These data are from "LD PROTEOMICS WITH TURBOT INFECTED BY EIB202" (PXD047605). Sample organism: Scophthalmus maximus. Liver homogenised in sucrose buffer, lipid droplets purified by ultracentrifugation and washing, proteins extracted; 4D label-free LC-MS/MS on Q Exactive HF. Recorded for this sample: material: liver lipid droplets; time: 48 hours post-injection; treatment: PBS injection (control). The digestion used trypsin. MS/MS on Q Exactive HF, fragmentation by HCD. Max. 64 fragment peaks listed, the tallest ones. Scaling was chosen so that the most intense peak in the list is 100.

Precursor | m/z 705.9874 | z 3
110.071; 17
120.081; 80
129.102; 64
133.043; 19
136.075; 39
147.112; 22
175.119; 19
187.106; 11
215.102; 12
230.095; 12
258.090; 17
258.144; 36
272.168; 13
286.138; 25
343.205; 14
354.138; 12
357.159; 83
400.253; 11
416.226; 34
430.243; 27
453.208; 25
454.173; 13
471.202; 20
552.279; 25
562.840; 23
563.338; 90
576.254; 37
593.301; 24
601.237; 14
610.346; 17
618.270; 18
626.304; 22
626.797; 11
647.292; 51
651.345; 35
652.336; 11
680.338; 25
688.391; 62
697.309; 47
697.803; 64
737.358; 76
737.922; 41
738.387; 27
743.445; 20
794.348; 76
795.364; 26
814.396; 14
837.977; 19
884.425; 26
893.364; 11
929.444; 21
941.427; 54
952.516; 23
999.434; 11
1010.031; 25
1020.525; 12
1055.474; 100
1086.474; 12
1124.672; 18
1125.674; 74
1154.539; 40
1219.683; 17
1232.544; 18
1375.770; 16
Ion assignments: 110.071 Imm-H, 120.081 Imm-F, 136.075 Imm-Y, 175.119 y1, 272.168 y2, 343.205 y3, 354.138 b3, 430.243 y4, 453.208 b4, 552.279 b5, 593.301 y5, 651.345 b6, 680.338 y6, 737.358 y7, 814.396 b7, 884.425 y8, 929.444 b8, 941.427 y17-H2O²⁺, 999.434 y9, 1086.474 y10, 1232.544 b11
Matches: {"DTHVVVYDTSDFGSYSAPR": "strong"}
Mods: none
Formula: C93H134N24O33
Mass error: -6.7 ppm
Explained intensity: 30%
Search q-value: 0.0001
Neutral mass: 2114.940 Da
Stretches of unproven order: D1-H3
Apparently also in the isolation window: C(cam)PVNFFAC(cam)PSGR, 2+, precursor 706.31. Ions: 258.090 b2, 357.159 b3, 416.226 y4, 471.202 b4, 576.254 y5, 618.270 b5, 647.292 y6, 1055.474 y9, 1154.539 y10